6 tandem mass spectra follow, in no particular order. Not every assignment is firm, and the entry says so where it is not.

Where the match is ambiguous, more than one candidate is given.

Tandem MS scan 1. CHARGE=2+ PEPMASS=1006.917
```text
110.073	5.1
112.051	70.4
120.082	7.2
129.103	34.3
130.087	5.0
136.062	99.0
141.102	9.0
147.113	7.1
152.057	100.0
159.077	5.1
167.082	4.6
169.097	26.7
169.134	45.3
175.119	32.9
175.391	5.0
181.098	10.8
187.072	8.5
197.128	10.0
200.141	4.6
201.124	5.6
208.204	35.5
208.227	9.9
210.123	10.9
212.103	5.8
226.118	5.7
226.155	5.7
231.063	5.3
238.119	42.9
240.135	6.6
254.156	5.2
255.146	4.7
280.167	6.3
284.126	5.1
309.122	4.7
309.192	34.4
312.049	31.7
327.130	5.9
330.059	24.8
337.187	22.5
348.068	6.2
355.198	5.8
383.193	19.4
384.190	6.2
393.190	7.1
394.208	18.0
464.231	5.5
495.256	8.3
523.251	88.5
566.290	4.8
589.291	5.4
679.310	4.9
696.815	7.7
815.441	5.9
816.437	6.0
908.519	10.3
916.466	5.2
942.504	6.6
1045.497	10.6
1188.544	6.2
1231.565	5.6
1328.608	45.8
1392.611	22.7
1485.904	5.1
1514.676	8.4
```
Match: GT[Phospho]PVGEPADDDSLNTAAM[Oxidation]R (confidence 85%); or GTPVGEPADDDS[Phospho]LNTAAM[Oxidation]R (confidence 5%)
The doubt is over which residue is modified.
Bonds covered: 5 of 18
Organism: Neurospora crassa
Neutral mass: 2011.819 Da
Fragment assignments under the best match:
```text
110.073	5.1 = unassigned
112.051	70.4 = unassigned
120.082	7.2 = unassigned
129.103	34.3 = unassigned
130.087	5.0 = unassigned
136.062	99.0 = unassigned
141.102	9.0 = unassigned
147.113	7.1 = unassigned
152.057	100.0 = unassigned
159.077	5.1 = unassigned
167.082	4.6 = unassigned
169.097	26.7 = unassigned
169.134	45.3 = unassigned
175.119	32.9 = y1
175.391	5.0 = unassigned
181.098	10.8 = unassigned
187.072	8.5 = unassigned
197.128	10.0 = unassigned
200.141	4.6 = unassigned
201.124	5.6 = unassigned
208.204	35.5 = unassigned
208.227	9.9 = unassigned
210.123	10.9 = unassigned
212.103	5.8 = unassigned
226.118	5.7 = unassigned
226.155	5.7 = unassigned
231.063	5.3 = unassigned
238.119	42.9 = b3-H3PO4
240.135	6.6 = unassigned
254.156	5.2 = unassigned
255.146	4.7 = unassigned
280.167	6.3 = unassigned
284.126	5.1 = int(GEP)
309.122	4.7 = unassigned
309.192	34.4 = unassigned
312.049	31.7 = unassigned
327.130	5.9 = unassigned
330.059	24.8 = unassigned
337.187	22.5 = b4-H3PO4
348.068	6.2 = unassigned
355.198	5.8 = unassigned
383.193	19.4 = int(PVGE)
384.190	6.2 = unassigned
393.190	7.1 = y3
394.208	18.0 = b5-H3PO4
464.231	5.5 = y4
495.256	8.3 = unassigned
523.251	88.5 = b6-H3PO4
566.290	4.8 = unassigned
589.291	5.4 = unassigned
679.310	4.9 = y6
696.815	7.7 = y13 2+
815.441	5.9 = y8-CH4SO
816.437	6.0 = y8-CH4SO isotope
908.519	10.3 = unassigned
916.466	5.2 = unassigned
942.504	6.6 = unassigned
1045.497	10.6 = y10-CH4SO
1188.544	6.2 = unassigned
1231.565	5.6 = y12-CH4SO
1328.608	45.8 = y13-CH4SO
1392.611	22.7 = y13
1485.904	5.1 = unassigned
1514.676	8.4 = y15-CH4SO
```

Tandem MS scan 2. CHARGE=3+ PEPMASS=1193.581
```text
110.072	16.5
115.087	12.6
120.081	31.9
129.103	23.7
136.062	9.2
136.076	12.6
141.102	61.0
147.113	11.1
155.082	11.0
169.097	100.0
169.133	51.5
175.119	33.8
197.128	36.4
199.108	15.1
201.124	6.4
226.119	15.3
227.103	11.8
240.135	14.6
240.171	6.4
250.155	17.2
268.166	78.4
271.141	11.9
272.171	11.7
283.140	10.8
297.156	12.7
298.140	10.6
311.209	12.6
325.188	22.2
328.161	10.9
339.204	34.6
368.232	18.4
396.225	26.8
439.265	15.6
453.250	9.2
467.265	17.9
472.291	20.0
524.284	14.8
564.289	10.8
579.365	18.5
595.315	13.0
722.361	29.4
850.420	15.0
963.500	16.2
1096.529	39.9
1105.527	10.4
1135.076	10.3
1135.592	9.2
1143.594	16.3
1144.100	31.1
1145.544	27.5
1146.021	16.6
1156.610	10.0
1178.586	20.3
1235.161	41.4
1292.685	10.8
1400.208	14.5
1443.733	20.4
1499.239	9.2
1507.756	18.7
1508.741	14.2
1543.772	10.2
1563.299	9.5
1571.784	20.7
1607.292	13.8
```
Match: APVAGAGASGASDGT[Phospho]PRLSGGAAQSLLSQLQGTGAFNR (confidence 45%); or APVAGAGASGASDGTPRLS[Phospho]GGAAQSLLSQLQGTGAFNR (confidence 20%); or APVAGAGASGASDGTPRLSGGAAQS[Phospho]LLSQLQGTGAFNR (confidence 20%)
The doubt is over which residue is modified.
Organism: Neurospora crassa
Neutral mass: 3577.721 Da
Fragment assignments under the best match:
```text
110.072	16.5 = unassigned
115.087	12.6 = unassigned
120.081	31.9 = imm(F)
129.103	23.7 = unassigned
136.062	9.2 = unassigned
136.076	12.6 = unassigned
141.102	61.0 = a2
147.113	11.1 = unassigned
155.082	11.0 = unassigned
169.097	100.0 = b2
169.133	51.5 = int(PV-CO)
175.119	33.8 = y1
197.128	36.4 = int(PV)
199.108	15.1 = unassigned
201.124	6.4 = int(LS)
226.119	15.3 = unassigned
227.103	11.8 = unassigned
240.135	14.6 = unassigned
240.171	6.4 = a3
250.155	17.2 = b3-H2O
268.166	78.4 = b3
271.141	11.9 = int(AAQ)
272.171	11.7 = unassigned
283.140	10.8 = unassigned
297.156	12.7 = unassigned
298.140	10.6 = unassigned
311.209	12.6 = a4
325.188	22.2 = int(PVAG)
328.161	10.9 = int(GAAQ)
339.204	34.6 = b4
368.232	18.4 = a5
396.225	26.8 = b5
439.265	15.6 = a6
453.250	9.2 = int(PVAGAG)
467.265	17.9 = b6
472.291	20.0 = unassigned
524.284	14.8 = b7
564.289	10.8 = y5
579.365	18.5 = unassigned
595.315	13.0 = b8
722.361	29.4 = y7
850.420	15.0 = y8
963.500	16.2 = y9
1096.529	39.9 = unassigned
1105.527	10.4 = unassigned
1135.076	10.3 = unassigned
1135.592	9.2 = unassigned
1143.594	16.3 = unassigned
1144.100	31.1 = unassigned
1145.544	27.5 = unassigned
1146.021	16.6 = unassigned
1156.610	10.0 = y23-NH3 2+
1178.586	20.3 = y11
1235.161	41.4 = y25-H3PO4 2+
1292.685	10.8 = y26-H3PO4 2+
1400.208	14.5 = y29-H3PO4 2+
1443.733	20.4 = y30-H3PO4 2+
1499.239	9.2 = b33-H2O 2+
1507.756	18.7 = y32-H3PO4 2+
1508.741	14.2 = unassigned
1543.772	10.2 = unassigned
1563.299	9.5 = unassigned
1571.784	20.7 = y34-H3PO4 2+
1607.292	13.8 = y35-H3PO4 2+
```

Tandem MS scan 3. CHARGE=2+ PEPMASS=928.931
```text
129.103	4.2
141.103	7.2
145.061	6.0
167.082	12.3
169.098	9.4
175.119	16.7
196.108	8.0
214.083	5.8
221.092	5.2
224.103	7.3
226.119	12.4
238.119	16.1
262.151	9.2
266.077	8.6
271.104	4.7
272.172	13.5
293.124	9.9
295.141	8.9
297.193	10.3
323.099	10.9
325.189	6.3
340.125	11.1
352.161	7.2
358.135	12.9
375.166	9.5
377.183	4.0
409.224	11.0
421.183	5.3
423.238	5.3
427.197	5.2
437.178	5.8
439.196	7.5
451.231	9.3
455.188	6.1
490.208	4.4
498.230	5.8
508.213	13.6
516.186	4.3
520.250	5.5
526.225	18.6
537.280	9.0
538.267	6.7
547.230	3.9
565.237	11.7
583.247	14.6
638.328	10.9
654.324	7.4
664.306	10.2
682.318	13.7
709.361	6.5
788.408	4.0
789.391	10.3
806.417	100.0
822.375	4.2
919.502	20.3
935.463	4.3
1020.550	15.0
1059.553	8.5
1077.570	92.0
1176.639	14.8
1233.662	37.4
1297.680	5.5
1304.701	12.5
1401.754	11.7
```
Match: SGSGS[Phospho]PAGVGTLPATQFSR (confidence 70%); or SGS[Phospho]GSPAGVGTLPATQFSR (confidence 25%)
The doubt is over which residue is modified.
Organism: Neurospora crassa
Neutral mass: 1855.847 Da
Fragment assignments under the best match:
```text
129.103	4.2 = unassigned
141.103	7.2 = int(PA-CO)
145.061	6.0 = b2
167.082	12.3 = unassigned
169.098	9.4 = int(PA)
175.119	16.7 = y1
196.108	8.0 = unassigned
214.083	5.8 = b3-H2O
221.092	5.2 = unassigned
224.103	7.3 = unassigned
226.119	12.4 = int(PAG)
238.119	16.1 = unassigned
262.151	9.2 = y2
266.077	8.6 = unassigned
271.104	4.7 = b4-H2O
272.172	13.5 = unassigned
293.124	9.9 = unassigned
295.141	8.9 = unassigned
297.193	10.3 = unassigned
323.099	10.9 = unassigned
325.189	6.3 = int(PAGV)
340.125	11.1 = unassigned
352.161	7.2 = unassigned
358.135	12.9 = b5-H3PO4
375.166	9.5 = unassigned
377.183	4.0 = int(TQF)
409.224	11.0 = y3
421.183	5.3 = unassigned
423.238	5.3 = unassigned
427.197	5.2 = unassigned
437.178	5.8 = unassigned
439.196	7.5 = unassigned
451.231	9.3 = unassigned
455.188	6.1 = b6-H3PO4
490.208	4.4 = unassigned
498.230	5.8 = unassigned
508.213	13.6 = unassigned
516.186	4.3 = unassigned
520.250	5.5 = y4-NH3
526.225	18.6 = b7-H3PO4
537.280	9.0 = y4
538.267	6.7 = unassigned
547.230	3.9 = unassigned
565.237	11.7 = unassigned
583.247	14.6 = b8-H3PO4
638.328	10.9 = y5
654.324	7.4 = unassigned
664.306	10.2 = unassigned
682.318	13.7 = b9-H3PO4
709.361	6.5 = y6
788.408	4.0 = y7-H2O
789.391	10.3 = y7-NH3
806.417	100.0 = y7
822.375	4.2 = unassigned
919.502	20.3 = y8
935.463	4.3 = unassigned
1020.550	15.0 = y9
1059.553	8.5 = y10-H2O
1077.570	92.0 = y10
1176.639	14.8 = y11
1233.662	37.4 = y12
1297.680	5.5 = unassigned
1304.701	12.5 = y13
1401.754	11.7 = y14
```

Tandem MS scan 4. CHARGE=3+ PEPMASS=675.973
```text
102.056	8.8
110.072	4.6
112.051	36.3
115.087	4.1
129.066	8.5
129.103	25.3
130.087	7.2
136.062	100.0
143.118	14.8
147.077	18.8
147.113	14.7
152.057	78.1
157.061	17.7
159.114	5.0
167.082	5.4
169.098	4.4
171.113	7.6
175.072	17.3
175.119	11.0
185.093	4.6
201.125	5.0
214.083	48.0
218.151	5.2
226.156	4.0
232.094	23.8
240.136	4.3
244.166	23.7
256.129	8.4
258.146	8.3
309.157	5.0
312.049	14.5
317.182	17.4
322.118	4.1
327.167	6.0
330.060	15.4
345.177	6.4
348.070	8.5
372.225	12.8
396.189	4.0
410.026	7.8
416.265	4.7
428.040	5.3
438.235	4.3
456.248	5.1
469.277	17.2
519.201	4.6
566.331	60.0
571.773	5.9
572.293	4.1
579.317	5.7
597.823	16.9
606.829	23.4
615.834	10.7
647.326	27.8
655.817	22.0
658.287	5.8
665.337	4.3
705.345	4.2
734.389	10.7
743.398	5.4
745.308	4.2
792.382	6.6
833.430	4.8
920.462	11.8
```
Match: SSGLSSVPASRPS[Phospho]S[Phospho]PPPGAK (confidence 45%); or SSGLSSVPAS[Phospho]RPSS[Phospho]PPPGAK (confidence 35%); or SSGLSSVPAS[Phospho]RPS[Phospho]SPPPGAK (confidence 10%)
The doubt is over which residue is modified.
Organism: Neurospora crassa
Neutral mass: 2024.897 Da
Fragment assignments under the best match:
```text
102.056	8.8 = unassigned
110.072	4.6 = unassigned
112.051	36.3 = unassigned
115.087	4.1 = unassigned
129.066	8.5 = unassigned
129.103	25.3 = y1-H2O
130.087	7.2 = y1-NH3
136.062	100.0 = unassigned
143.118	14.8 = unassigned
147.077	18.8 = a2
147.113	14.7 = y1
152.057	78.1 = unassigned
157.061	17.7 = b2-H2O
159.114	5.0 = unassigned
167.082	5.4 = unassigned
169.098	4.4 = unassigned
171.113	7.6 = unassigned
175.072	17.3 = b2
175.119	11.0 = unassigned
185.093	4.6 = unassigned
201.125	5.0 = y2-NH3
214.083	48.0 = b3-H2O
218.151	5.2 = y2
226.156	4.0 = unassigned
232.094	23.8 = b3
240.136	4.3 = unassigned
244.166	23.7 = unassigned
256.129	8.4 = int(PAS)
258.146	8.3 = y3-NH3
309.157	5.0 = unassigned
312.049	14.5 = unassigned
317.182	17.4 = a4
322.118	4.1 = unassigned
327.167	6.0 = b4-H2O
330.060	15.4 = unassigned
345.177	6.4 = b4
348.070	8.5 = unassigned
372.225	12.8 = y4
396.189	4.0 = unassigned
410.026	7.8 = unassigned
416.265	4.7 = unassigned
428.040	5.3 = unassigned
438.235	4.3 = unassigned
456.248	5.1 = unassigned
469.277	17.2 = y5
519.201	4.6 = unassigned
566.331	60.0 = y6
571.773	5.9 = y11-H3PO4 2+
572.293	4.1 = unassigned
579.317	5.7 = unassigned
597.823	16.9 = unassigned
606.829	23.4 = unassigned
615.834	10.7 = unassigned
647.326	27.8 = unassigned
655.817	22.0 = y13-H3PO4 2+
658.287	5.8 = unassigned
665.337	4.3 = unassigned
705.345	4.2 = y14-H3PO4 2+
734.389	10.7 = unassigned
743.398	5.4 = unassigned
745.308	4.2 = unassigned
792.382	6.6 = y16-H3PO4 2+
833.430	4.8 = unassigned
920.462	11.8 = unassigned
```

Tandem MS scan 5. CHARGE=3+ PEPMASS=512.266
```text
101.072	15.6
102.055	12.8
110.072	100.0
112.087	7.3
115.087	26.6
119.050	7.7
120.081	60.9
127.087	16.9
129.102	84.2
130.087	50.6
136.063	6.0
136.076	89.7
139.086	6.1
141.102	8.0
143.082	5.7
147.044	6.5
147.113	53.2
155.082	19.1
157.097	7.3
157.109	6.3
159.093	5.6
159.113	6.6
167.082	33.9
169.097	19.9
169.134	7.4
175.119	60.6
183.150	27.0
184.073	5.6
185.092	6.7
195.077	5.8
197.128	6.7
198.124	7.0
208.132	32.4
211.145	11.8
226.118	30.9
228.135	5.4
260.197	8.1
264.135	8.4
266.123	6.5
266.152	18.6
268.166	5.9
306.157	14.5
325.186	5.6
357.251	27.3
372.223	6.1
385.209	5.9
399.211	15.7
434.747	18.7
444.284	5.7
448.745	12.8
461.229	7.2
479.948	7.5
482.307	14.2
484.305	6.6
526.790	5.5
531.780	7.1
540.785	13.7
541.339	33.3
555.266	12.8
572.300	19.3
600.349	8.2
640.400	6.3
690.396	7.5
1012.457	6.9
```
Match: RSMS[Phospho]KGPAVPSPLK (confidence 65%); or RS[Phospho]MSKGPAVPSPLK (confidence 35%)
The doubt is over which residue is modified.
Organism: Neurospora crassa
Neutral mass: 1533.776 Da
Fragment assignments under the best match:
```text
101.072	15.6 = unassigned
102.055	12.8 = unassigned
110.072	100.0 = unassigned
112.087	7.3 = imm(R-NH3)
115.087	26.6 = unassigned
119.050	7.7 = unassigned
120.081	60.9 = unassigned
127.087	16.9 = unassigned
129.102	84.2 = y1-H2O
130.087	50.6 = y1-NH3
136.063	6.0 = unassigned
136.076	89.7 = unassigned
139.086	6.1 = unassigned
141.102	8.0 = unassigned
143.082	5.7 = unassigned
147.044	6.5 = unassigned
147.113	53.2 = y1
155.082	19.1 = unassigned
157.097	7.3 = unassigned
157.109	6.3 = unassigned
159.093	5.6 = unassigned
159.113	6.6 = unassigned
167.082	33.9 = unassigned
169.097	19.9 = unassigned
169.134	7.4 = unassigned
175.119	60.6 = unassigned
183.150	27.0 = unassigned
184.073	5.6 = unassigned
185.092	6.7 = unassigned
195.077	5.8 = unassigned
197.128	6.7 = unassigned
198.124	7.0 = unassigned
208.132	32.4 = unassigned
211.145	11.8 = unassigned
226.118	30.9 = int(GPA)
228.135	5.4 = unassigned
260.197	8.1 = y2
264.135	8.4 = unassigned
266.123	6.5 = unassigned
266.152	18.6 = unassigned
268.166	5.9 = int(PAV)
306.157	14.5 = unassigned
325.186	5.6 = int(GPAV)
357.251	27.3 = y3
372.223	6.1 = unassigned
385.209	5.9 = unassigned
399.211	15.7 = b8-H3PO4 2+
434.747	18.7 = unassigned
444.284	5.7 = y4
448.745	12.8 = b9-H3PO4 2+
461.229	7.2 = unassigned
479.948	7.5 = unassigned
482.307	14.2 = unassigned
484.305	6.6 = unassigned
526.790	5.5 = unassigned
531.780	7.1 = unassigned
540.785	13.7 = b11-H3PO4 2+
541.339	33.3 = y5
555.266	12.8 = unassigned
572.300	19.3 = b5-H3PO4
600.349	8.2 = unassigned
640.400	6.3 = y6
690.396	7.5 = unassigned
1012.457	6.9 = unassigned
```

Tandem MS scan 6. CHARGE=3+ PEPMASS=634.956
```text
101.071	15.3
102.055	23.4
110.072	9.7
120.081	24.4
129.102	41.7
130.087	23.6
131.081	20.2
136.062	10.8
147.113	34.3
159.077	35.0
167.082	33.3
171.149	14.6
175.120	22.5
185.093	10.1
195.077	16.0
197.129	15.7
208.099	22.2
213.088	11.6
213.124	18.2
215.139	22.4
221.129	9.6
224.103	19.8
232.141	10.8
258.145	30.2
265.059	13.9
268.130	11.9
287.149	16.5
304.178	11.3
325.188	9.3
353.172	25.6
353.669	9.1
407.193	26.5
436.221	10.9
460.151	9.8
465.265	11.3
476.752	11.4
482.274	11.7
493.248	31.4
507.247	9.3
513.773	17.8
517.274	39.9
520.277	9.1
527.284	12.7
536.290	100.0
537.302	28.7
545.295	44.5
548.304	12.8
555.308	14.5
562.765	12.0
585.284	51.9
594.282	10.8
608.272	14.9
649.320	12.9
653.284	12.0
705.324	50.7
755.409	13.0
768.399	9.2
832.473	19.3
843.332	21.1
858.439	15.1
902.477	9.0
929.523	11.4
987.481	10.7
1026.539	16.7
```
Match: S[Phospho]PATPPPDIELPDSC[Carbamidomethyl]VK (confidence 70%); or SPAT[Phospho]PPPDIELPDSC[Carbamidomethyl]VK (confidence 30%)
The doubt is over which residue is modified.
Organism: Neurospora crassa
Neutral mass: 1901.846 Da
Fragment assignments under the best match:
```text
101.071	15.3 = unassigned
102.055	23.4 = imm(E)
110.072	9.7 = unassigned
120.081	24.4 = unassigned
129.102	41.7 = y1-H2O
130.087	23.6 = y1-NH3
131.081	20.2 = unassigned
136.062	10.8 = unassigned
147.113	34.3 = y1
159.077	35.0 = unassigned
167.082	33.3 = b2-H3PO4
171.149	14.6 = unassigned
175.120	22.5 = unassigned
185.093	10.1 = unassigned
195.077	16.0 = unassigned
197.129	15.7 = unassigned
208.099	22.2 = unassigned
213.088	11.6 = unassigned
213.124	18.2 = unassigned
215.139	22.4 = unassigned
221.129	9.6 = unassigned
224.103	19.8 = unassigned
232.141	10.8 = unassigned
258.145	30.2 = unassigned
265.059	13.9 = b2
268.130	11.9 = unassigned
287.149	16.5 = unassigned
304.178	11.3 = unassigned
325.188	9.3 = unassigned
353.172	25.6 = unassigned
353.669	9.1 = unassigned
407.193	26.5 = int(PPPD)
436.221	10.9 = b5-H3PO4
460.151	9.8 = int(PDSC[Carbamidomethyl])
465.265	11.3 = unassigned
476.752	11.4 = unassigned
482.274	11.7 = unassigned
493.248	31.4 = y4
507.247	9.3 = unassigned
513.773	17.8 = unassigned
517.274	39.9 = unassigned
520.277	9.1 = int(PPPDI)
527.284	12.7 = unassigned
536.290	100.0 = unassigned
537.302	28.7 = unassigned
545.295	44.5 = unassigned
548.304	12.8 = unassigned
555.308	14.5 = unassigned
562.765	12.0 = unassigned
585.284	51.9 = unassigned
594.282	10.8 = unassigned
608.272	14.9 = y5
649.320	12.9 = int(PPPDIE)
653.284	12.0 = unassigned
705.324	50.7 = y6
755.409	13.0 = unassigned
768.399	9.2 = unassigned
832.473	19.3 = unassigned
843.332	21.1 = b8
858.439	15.1 = b9-H3PO4
902.477	9.0 = unassigned
929.523	11.4 = unassigned
987.481	10.7 = b10-H3PO4
1026.539	16.7 = unassigned
```

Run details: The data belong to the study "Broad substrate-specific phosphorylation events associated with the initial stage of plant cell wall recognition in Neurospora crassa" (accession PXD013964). Sample origin: Neurospora crassa. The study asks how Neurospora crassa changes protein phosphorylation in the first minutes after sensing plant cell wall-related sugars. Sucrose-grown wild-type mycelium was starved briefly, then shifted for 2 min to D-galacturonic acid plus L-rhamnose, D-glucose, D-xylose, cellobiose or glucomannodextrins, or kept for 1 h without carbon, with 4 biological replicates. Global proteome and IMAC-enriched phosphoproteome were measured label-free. For digestion, trypsin was used. The mass spectrometer used for acquisition was Q Exactive.